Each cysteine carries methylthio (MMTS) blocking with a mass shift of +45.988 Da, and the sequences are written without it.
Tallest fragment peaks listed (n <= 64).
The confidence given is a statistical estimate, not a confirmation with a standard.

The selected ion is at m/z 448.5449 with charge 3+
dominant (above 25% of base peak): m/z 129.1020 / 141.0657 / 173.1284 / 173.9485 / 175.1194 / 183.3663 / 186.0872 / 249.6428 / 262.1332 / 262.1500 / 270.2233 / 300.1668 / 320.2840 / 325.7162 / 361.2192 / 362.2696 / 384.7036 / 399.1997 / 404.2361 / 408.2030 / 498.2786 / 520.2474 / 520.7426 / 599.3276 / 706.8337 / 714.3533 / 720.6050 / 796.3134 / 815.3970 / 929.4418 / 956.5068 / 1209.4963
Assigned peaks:
| m/z | ion |
|---|---|
| 175.1194 | y1 +R |
| 262.1500 | y2 +S |
| 361.2192 | y3 +V |
| 498.2786 | y4 +H |
| 249.6428 | y4++ |
| 599.3276 | y5 +T |
| 300.1668 | y5++ |
| 714.3533 | y6 +D |
| 815.3970 | y7 +T |
| 408.2030 | y7++ |
| 929.4418 | y8 +N |
| 186.0872 | b2 +AN |
| 399.1997 | y7-H2O++ |
| 520.2474 | y9-H2O++ |
| 520.7426 | y9-NH3++ |
Best hit: ANTQNTDTHVSR
ID confidence: 90%
Alternatives: none found
PTMs: none
Elemental formula: C52H86N20O22
Precursor error: -7.2 ppm
Intensity explained: 59%
Cleavages seen: 9 of 11
Stretches of unproven order: A1-N2, T3-Q4

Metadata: Sampled organism(s): Marchantia polymorpha. Enzymatic digestion was performed using trypsin. Instrument and fragmentation method: Orbitrap Exploris 480, HCD.